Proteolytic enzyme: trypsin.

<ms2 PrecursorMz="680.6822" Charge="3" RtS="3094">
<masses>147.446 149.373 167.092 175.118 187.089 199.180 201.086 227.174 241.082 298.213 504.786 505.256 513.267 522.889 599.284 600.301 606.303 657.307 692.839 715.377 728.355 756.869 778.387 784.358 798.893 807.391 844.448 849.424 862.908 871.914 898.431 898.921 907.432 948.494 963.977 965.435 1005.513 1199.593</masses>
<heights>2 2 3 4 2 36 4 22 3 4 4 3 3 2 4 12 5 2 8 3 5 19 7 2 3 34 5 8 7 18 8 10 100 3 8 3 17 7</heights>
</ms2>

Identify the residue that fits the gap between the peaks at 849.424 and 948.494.
The step is 99.070; valine (V) has residue mass 99.068 and matches it.

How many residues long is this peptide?
20 amino acid residues.

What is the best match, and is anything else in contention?
IIAETGAGQH[+57.0215]GVATATVC[+57.0215]AR
Probability correct: 90%

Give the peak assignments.
| m/z | ion |
|---|---|
| 175.118 | y(1) |
| 505.256 | y(4) |
| 606.303 | y(5) |
| 778.387 | y(7) |
| 849.424 | y(8) |
| 948.494 | y(9) |
| 1005.513 | y(10) |
| 1199.593 | y(11) |
| 600.301 | y(11) 2+ |
| 692.839 | y(13) 2+ |
| 728.355 | y(14) 2+ |
| 756.869 | y(15) 2+ |
| 807.391 | y(16) 2+ |
| 871.914 | y(17) 2+ |
| 907.432 | y(18) 2+ |
| 963.977 | y(19) 2+ |
| 227.174 | b(2) |
| 298.213 | b(3) |
| 862.908 | y(17)-H2O 2+ |
| 898.431 | y(18)-H2O 2+ |
| 898.921 | y(18)-NH3 2+ |
| 199.180 | a(2) |
| 201.086 | int(AE) |

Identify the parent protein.
Tryptophan synthase beta chain 1, chloroplastic (TSB1, P14671), residues 184 to 203; it is shared, with other genes numbering 7.

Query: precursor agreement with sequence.
The error is +1.4 ppm, given a calculated m/z of 680.6812.

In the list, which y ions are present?
y1, y4, y5, y7, y8, y9, y10, y11, y13, y14, y15, y16, y17, y18 and y19.